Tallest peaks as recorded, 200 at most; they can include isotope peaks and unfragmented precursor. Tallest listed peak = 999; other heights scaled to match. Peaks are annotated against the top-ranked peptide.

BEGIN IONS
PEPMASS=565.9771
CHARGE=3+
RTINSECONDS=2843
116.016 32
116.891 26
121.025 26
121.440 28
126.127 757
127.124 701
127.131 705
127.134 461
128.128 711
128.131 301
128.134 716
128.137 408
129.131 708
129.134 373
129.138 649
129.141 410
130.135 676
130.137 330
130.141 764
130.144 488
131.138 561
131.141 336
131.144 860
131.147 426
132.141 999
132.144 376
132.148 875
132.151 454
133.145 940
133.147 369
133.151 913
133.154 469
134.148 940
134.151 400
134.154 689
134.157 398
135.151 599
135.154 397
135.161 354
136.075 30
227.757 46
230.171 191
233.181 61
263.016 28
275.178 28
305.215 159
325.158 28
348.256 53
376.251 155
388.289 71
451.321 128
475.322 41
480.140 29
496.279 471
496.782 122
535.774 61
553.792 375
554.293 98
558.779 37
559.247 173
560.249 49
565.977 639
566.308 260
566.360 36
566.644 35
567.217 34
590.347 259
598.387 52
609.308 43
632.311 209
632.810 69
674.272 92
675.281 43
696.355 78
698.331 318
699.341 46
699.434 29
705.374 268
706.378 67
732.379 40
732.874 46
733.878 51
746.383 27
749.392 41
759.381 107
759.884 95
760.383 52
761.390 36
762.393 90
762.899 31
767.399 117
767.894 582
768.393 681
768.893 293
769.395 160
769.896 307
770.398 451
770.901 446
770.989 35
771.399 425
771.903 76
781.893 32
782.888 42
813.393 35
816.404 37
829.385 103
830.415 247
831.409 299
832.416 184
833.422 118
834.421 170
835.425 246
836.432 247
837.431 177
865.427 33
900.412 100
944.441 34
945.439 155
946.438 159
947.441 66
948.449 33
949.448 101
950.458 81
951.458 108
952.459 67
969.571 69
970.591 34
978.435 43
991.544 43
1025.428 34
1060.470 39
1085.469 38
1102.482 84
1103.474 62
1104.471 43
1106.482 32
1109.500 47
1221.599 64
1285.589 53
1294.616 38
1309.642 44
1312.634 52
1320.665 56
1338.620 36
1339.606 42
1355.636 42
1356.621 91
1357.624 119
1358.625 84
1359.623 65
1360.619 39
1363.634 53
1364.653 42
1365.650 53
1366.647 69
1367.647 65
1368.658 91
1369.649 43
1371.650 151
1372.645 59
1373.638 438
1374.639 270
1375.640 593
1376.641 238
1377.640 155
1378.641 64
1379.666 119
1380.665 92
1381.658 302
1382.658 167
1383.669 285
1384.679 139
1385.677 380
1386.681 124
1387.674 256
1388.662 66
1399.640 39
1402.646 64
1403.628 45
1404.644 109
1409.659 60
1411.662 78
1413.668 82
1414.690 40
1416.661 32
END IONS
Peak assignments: nothing assigned
Putative peptide: no reliable match
Observed mass: 1694.909 Da

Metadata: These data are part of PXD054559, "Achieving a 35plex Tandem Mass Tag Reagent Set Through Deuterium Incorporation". The sample was prepared from Homo sapiens. Sample details: material: cells. The digest was prepared with trypsin. Fragmentation mode: HCD.